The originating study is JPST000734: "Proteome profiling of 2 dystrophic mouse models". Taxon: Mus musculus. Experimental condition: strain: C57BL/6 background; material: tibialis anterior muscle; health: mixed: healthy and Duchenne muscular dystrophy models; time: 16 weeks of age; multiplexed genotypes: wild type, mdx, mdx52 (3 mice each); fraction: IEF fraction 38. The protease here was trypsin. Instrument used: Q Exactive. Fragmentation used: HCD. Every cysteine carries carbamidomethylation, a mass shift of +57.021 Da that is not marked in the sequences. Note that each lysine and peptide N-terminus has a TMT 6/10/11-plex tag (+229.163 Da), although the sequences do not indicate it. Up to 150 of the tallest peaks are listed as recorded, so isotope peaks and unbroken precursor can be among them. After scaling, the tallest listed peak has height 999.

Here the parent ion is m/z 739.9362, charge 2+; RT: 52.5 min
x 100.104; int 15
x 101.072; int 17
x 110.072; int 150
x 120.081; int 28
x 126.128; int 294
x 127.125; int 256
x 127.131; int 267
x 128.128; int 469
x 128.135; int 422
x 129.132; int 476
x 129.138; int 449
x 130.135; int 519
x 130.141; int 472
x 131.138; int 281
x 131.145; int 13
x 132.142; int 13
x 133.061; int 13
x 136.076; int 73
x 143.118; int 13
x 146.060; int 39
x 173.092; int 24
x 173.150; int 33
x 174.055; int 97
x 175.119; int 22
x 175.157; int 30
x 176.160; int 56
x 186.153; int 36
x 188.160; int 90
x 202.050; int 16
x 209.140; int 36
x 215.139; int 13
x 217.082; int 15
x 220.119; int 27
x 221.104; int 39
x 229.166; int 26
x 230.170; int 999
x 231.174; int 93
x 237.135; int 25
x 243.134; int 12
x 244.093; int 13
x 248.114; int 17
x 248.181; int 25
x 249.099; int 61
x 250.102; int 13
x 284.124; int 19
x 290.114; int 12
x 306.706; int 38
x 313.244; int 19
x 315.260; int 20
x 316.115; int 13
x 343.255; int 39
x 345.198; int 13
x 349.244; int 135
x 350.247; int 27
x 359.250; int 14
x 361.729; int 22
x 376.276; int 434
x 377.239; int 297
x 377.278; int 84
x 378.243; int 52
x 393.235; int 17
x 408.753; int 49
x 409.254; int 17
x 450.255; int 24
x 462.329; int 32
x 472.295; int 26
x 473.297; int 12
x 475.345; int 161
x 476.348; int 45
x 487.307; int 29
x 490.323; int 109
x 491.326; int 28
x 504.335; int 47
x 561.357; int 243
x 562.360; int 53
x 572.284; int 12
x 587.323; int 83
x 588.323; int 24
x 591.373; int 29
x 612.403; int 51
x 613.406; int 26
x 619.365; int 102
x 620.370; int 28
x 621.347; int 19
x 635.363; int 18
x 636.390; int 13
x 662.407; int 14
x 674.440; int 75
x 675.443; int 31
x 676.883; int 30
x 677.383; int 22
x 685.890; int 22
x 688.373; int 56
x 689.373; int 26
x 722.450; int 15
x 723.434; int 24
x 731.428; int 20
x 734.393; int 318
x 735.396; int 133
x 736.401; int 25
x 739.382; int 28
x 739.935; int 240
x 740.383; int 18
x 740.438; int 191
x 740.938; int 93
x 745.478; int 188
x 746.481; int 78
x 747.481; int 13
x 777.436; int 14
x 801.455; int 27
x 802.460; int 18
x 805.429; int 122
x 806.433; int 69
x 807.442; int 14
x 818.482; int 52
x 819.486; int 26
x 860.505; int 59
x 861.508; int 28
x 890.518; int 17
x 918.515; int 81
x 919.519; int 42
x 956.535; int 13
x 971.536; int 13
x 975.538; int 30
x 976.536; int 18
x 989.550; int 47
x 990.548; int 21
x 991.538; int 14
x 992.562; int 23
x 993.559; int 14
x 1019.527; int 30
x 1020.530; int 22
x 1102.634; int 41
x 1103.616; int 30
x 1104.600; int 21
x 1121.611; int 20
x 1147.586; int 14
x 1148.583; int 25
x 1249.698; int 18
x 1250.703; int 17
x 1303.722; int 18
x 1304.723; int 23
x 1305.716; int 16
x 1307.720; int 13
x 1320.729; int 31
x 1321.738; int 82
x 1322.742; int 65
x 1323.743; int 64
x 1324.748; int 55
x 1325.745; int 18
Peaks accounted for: 101.072 [immonium Q], 120.081 [immonium F], 126.128 [reporter ion], 127.125 [reporter ion], 127.131 [reporter ion], 128.128 [reporter ion], 128.135 [reporter ion], 129.132 [reporter ion], 129.138 [reporter ion], 130.135 [reporter ion], 130.141 [reporter ion], 131.138 [reporter ion], 131.145 [reporter ion], 132.142 [reporter ion iso1], 215.139 [LE-CO internal], 230.170 [tag ion], 231.174 [tag ion iso1], 243.134 [LE internal], 316.115 [EDA internal], 349.244 [a1], 350.247 [a1 iso1], 359.250 [y1-NH3], 376.276 [y1], 377.239 [b1], 377.278 [y1 iso1], 378.243 [b1 iso1], 462.329 [a2], 487.307 [y2-NH3], 490.323 [b2], 491.326 [b2 iso1], 504.335 [y2], 561.357 [y3], 562.360 [y3 iso1], 591.373 [a3], 619.365 [b3], 620.370 [b3 iso1], 674.440 [y4], 675.443 [y4 iso1], 731.428 [precursor-NH3++], 734.393 [b4], 735.396 [b4 iso1], 736.401 [b4 iso2], 739.935 [precursor++], 740.438 [precursor++ iso1], 740.938 [precursor++ iso2], 745.478 [y5], 746.481 [y5 iso1], 747.481 [y5 iso2], 777.436 [a5], 805.429 [b5], 806.433 [b5 iso1], 807.442 [b5 iso2], 860.505 [y6], 861.508 [y6 iso1], 890.518 [a6], 918.515 [b6], 919.519 [b6 iso1], 971.536 [y7-H2O], 975.538 [b7], 976.536 [b7 iso1], 989.550 [y7], 990.548 [y7 iso1], 1102.634 [y8]
Peptide matches:
  FLEDALGQK (99%)
Mods: only the fixed ones | Molecular formula: C62[13C]8H113N13[15N]2O19 | Mass error: +2.2 ppm | Share of listed intensity explained: 76% | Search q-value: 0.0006 | Taxon: Mus musculus | Order taken from the database: none